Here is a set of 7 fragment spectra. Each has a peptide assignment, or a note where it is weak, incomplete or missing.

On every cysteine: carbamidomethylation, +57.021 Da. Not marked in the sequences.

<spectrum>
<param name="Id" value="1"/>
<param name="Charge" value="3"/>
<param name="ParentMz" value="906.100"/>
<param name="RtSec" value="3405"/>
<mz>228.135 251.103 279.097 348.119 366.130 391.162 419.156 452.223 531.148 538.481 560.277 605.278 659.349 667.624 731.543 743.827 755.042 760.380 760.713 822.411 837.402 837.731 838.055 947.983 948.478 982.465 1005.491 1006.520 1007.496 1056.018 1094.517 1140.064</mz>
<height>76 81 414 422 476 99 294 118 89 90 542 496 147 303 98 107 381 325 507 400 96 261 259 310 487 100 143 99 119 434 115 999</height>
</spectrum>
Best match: not identified

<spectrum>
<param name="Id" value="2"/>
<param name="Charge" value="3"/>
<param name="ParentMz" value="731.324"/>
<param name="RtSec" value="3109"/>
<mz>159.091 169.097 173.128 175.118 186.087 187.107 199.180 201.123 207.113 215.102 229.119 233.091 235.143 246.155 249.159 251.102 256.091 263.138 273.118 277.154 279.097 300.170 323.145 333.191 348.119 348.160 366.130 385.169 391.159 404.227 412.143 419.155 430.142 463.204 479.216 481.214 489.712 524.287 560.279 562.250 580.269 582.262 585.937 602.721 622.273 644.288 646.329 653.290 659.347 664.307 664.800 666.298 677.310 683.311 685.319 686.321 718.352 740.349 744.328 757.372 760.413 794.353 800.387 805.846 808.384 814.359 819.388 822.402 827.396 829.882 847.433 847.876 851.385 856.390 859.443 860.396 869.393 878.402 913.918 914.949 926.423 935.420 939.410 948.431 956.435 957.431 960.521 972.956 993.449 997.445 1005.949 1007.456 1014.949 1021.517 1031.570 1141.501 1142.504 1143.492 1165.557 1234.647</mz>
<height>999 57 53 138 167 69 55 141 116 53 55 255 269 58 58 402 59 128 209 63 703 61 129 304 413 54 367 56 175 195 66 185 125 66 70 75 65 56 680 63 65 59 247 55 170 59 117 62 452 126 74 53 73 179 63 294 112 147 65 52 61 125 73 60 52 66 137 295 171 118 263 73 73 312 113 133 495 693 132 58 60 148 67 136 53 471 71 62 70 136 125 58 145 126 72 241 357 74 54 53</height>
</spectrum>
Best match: none found

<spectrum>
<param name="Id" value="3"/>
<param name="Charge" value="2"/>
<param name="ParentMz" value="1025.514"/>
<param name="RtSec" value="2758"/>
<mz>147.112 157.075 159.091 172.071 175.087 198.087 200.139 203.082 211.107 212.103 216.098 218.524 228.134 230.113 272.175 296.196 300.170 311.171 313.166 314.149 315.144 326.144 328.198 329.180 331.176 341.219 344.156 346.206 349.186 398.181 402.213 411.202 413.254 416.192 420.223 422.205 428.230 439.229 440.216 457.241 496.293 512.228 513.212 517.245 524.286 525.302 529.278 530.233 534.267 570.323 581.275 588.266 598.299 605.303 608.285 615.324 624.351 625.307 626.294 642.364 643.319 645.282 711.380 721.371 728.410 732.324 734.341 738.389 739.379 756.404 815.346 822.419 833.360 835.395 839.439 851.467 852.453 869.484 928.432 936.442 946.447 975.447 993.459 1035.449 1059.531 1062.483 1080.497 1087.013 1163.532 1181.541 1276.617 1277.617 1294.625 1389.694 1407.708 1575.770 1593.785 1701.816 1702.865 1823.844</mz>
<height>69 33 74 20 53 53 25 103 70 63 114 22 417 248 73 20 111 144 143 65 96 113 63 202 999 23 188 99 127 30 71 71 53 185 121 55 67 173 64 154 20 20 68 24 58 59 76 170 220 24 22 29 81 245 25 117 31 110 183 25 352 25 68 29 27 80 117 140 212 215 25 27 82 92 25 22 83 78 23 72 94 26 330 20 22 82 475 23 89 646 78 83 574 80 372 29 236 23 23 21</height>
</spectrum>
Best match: no confident match

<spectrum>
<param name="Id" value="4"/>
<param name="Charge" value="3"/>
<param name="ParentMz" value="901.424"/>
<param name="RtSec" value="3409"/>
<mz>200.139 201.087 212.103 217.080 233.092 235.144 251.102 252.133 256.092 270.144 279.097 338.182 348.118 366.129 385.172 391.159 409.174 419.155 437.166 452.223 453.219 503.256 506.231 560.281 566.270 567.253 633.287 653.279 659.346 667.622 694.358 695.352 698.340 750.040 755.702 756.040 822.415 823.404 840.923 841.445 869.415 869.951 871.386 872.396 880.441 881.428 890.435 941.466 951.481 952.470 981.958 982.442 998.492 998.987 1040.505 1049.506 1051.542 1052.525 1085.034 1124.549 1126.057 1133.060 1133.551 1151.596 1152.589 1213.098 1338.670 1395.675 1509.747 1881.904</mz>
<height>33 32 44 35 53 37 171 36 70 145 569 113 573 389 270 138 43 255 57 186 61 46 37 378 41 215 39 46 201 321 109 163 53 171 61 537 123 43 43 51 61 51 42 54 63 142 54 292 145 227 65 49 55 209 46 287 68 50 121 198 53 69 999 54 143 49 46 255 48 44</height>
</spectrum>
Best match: unassigned

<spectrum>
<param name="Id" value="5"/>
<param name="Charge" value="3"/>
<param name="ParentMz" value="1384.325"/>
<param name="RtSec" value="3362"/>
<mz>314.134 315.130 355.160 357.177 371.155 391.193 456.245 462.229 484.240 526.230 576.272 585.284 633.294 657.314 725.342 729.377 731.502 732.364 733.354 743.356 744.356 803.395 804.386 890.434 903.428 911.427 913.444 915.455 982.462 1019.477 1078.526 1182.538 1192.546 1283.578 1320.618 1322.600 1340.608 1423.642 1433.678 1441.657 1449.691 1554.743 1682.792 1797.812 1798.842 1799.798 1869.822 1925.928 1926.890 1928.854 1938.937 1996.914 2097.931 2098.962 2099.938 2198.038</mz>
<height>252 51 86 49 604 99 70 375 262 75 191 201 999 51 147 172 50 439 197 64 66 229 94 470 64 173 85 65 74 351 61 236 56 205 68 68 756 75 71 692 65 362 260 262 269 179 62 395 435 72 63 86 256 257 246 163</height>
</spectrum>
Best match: unidentified

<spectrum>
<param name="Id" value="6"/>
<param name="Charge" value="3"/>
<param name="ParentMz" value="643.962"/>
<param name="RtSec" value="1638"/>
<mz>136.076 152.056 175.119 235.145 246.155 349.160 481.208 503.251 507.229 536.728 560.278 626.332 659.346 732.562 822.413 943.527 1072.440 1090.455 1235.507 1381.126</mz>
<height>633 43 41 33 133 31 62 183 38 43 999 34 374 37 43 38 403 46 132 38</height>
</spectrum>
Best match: none found

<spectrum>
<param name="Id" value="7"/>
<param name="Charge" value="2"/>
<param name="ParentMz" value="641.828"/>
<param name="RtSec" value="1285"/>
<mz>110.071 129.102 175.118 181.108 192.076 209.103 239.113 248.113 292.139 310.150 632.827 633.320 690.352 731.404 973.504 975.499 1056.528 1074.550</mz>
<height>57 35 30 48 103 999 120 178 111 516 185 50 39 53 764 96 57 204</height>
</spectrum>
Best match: AHTPSVAASSQAR (fairly confident, 90%)
Molecular formula: C52H87N19O19
Bond coverage: 4 of 12
Protein: Dedicator of cytokinesis protein 8 (DOCK8, Q8NF50)
Annotation: 175.118: y1 +R, 690.352: y7, 973.504: y10 +PSV, 1074.550: y11 +T, 209.103: b2 +AH, 310.150: b3 +T, 292.139: b3-H2O, 181.108: a2, 632.827: precursor-H2O++, 633.320: precursor-NH3++, 239.113: internal HT, 110.071: imm H

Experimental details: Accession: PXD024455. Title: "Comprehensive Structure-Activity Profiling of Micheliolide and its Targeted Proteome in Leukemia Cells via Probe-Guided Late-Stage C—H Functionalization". The sample comes from Homo sapiens. Sample details: strain: M9-ENL1; material: cell lysate; extract: neutravidin pull-down with biotinylated micheliolide probe. Digest: trypsin. How were the spectra acquired? On Q Exactive Plus, using HCD.